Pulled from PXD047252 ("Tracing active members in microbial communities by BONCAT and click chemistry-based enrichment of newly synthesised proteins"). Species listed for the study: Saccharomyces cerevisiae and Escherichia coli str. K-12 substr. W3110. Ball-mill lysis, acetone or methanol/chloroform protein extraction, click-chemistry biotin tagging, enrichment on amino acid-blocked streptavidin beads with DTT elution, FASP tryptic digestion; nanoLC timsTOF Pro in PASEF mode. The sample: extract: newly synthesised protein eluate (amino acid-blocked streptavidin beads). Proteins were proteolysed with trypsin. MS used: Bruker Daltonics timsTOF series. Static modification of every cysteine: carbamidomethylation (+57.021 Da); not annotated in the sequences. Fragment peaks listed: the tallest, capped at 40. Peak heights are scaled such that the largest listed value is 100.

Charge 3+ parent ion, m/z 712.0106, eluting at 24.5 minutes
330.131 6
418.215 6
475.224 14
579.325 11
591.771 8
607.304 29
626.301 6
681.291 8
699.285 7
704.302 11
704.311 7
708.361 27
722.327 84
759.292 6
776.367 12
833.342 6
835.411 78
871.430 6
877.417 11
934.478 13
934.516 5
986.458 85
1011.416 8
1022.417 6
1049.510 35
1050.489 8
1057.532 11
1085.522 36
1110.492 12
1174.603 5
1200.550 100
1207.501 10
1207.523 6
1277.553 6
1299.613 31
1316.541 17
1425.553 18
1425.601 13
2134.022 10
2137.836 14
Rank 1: KVHVDEYDVDVIDSQSASK [0.99]
PTMs: none | Formula: C91H144N24O35 | Intensity explained: 73% | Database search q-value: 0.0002 | Protein match: Alkyl hydroperoxide reductase subunit F (ahpF, P35340) | Species: Escherichia coli | Observed mass: 2133.010 Da | Termini: one end was not made by the enzyme | Residues whose order the peaks leave open: K1-D5, S14-K19
Explained peaks:
* 330.131 = int(DVD)
* 418.215 = y8 2+
* 579.325 = b5
* 591.771 = b10-H2O 2+
* 607.304 = y6
* 704.311 = y7-H2O
* 708.361 = b6
* 722.327 = y7
* 835.411 = y8
* 871.430 = b7
* 934.478 = y9
* 986.458 = b8
* 1049.510 = y10
* 1057.532 = a9
* 1085.522 = b9
* 1200.550 = b10
* 1299.613 = b11
* 2134.022 = precursor